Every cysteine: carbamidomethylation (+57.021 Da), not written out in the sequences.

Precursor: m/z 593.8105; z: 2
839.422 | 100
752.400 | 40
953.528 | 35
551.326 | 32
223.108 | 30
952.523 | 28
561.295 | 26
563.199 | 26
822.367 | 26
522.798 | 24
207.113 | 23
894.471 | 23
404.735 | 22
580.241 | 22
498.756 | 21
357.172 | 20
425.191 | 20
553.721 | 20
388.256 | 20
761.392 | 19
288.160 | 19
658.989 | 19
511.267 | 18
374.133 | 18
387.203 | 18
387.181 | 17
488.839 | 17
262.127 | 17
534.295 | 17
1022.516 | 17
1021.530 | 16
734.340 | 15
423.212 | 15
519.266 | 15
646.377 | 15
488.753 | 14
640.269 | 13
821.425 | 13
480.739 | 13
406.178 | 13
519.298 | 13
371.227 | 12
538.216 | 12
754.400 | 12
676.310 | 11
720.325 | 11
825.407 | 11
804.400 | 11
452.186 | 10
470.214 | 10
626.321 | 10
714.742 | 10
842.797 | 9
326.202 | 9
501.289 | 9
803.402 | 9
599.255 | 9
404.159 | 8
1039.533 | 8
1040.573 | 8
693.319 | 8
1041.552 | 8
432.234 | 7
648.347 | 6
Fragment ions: 388.256 is y3+ | 551.326 is y4+ | 752.400 is y6+ | 839.422 is y7+ | 952.523 is y8+ | 1039.533 is y9+ | 371.227 is y3-NH3+ | 534.295 is y4-NH3+ | 648.347 is y5-NH3+ | 821.425 is y7-H2O+ | 1021.530 is y9-H2O+ | 1022.516 is y9-NH3+ | 511.267 is y9-H2O++ | 207.113 is a2+
Matches:
#1 FSISSNYQLK: almost certain
Molecular formula: C54H83N13O17; Calculated mass: 1185.6030 Da; Mass error: +2.9 ppm; Explained intensity: 31%; Bonds covered: 6 of 9; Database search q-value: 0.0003; From protein: Uncharacterized protein (A0AC11BDH1); Residues: 371-380; Neutral mass: 1185.606 Da; Stretches of unproven order: S5-N6, Q8-K10

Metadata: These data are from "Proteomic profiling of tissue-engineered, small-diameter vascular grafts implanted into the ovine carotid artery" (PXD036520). Sample organism: Ovis aries. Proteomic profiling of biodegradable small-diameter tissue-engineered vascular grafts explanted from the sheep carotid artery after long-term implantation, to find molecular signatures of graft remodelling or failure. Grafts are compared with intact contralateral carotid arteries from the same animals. Digestion was done with trypsin. The instrument used was timsTOF Pro.